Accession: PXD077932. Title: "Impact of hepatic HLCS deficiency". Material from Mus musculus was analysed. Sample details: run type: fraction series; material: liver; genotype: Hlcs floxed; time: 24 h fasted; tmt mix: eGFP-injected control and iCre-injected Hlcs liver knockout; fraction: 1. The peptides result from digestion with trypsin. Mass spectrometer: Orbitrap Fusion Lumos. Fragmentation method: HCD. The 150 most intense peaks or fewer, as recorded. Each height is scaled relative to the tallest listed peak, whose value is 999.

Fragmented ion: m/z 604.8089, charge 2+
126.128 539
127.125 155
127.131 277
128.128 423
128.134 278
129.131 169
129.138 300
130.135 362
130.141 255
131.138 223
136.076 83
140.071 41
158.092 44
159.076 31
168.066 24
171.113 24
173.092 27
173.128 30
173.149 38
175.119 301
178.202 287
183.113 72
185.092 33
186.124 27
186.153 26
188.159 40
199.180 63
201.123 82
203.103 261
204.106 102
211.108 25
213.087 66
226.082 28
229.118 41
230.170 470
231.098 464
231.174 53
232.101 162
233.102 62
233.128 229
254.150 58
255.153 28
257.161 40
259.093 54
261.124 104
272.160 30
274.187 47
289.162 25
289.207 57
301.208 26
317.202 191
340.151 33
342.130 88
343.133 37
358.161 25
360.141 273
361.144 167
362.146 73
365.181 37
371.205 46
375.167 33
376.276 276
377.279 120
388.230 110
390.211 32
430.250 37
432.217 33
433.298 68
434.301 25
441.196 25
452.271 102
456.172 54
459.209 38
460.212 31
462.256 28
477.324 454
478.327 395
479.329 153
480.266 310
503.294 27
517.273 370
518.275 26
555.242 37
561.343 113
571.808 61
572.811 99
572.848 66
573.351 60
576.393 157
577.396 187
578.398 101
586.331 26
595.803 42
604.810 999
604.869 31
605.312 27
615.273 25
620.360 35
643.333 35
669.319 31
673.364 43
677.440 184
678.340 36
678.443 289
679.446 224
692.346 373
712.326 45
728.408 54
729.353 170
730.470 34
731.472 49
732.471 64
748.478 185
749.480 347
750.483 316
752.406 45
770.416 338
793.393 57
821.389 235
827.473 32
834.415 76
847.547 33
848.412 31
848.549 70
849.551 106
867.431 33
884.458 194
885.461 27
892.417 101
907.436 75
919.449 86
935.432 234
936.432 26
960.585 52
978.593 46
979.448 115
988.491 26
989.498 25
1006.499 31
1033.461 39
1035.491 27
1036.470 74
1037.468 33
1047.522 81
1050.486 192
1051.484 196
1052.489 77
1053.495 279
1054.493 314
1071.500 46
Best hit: [+229.1629]-SYPDENVR (0.99)
Molecular formula: C49[13C]4H82N13[15N]O18
Cleavages seen: 6 of 7
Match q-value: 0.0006
Protein match: Expressed sequence AI182371 (AI182371, A2AS37)
Residues: 66-73
Organism: Mus musculus
Residues the ladder does not order: P3-D4
Matched peaks: 126.128 [reporter]; 127.125 [reporter]; 127.131 [reporter]; 128.128 [reporter]; 128.134 [reporter]; 129.131 [reporter]; 129.138 [reporter]; 130.135 [reporter]; 130.141 [reporter]; 131.138 [reporter]; 136.076 [imm Y]; 158.092 [y_1-NH3]; 175.119 [y_1]; 230.170 [whole tag]; 231.174 [whole tag M+1]; 257.161 [y_2-NH3]; 274.187 [y_2]; 289.207 [a_1]; 317.202 [b_1]; 342.130 [int PDE]; 343.133 [int PDE M+1]; 365.181 [y_6^2]; 371.205 [y_3-NH3]; 388.230 [y_3]; 452.271 [a_2]; 456.172 [int PDEN]; 462.256 [b_2-H2O]; 480.266 [b_2]; 517.273 [y_4]; 518.275 [y_4 M+1]; 555.242 [int PDENV]; 595.803 [p-H2O^2]; 604.810 [p^2]; 605.312 [p^2 M+1]; 615.273 [y_5-NH3]; 692.346 [b_4]; 712.326 [y_6-NH3]; 729.353 [y_6]; 793.393 [a_5]; 821.389 [b_5]; 892.417 [y_7]; 907.436 [a_6]; 935.432 [b_6]; 936.432 [b_6 M+1]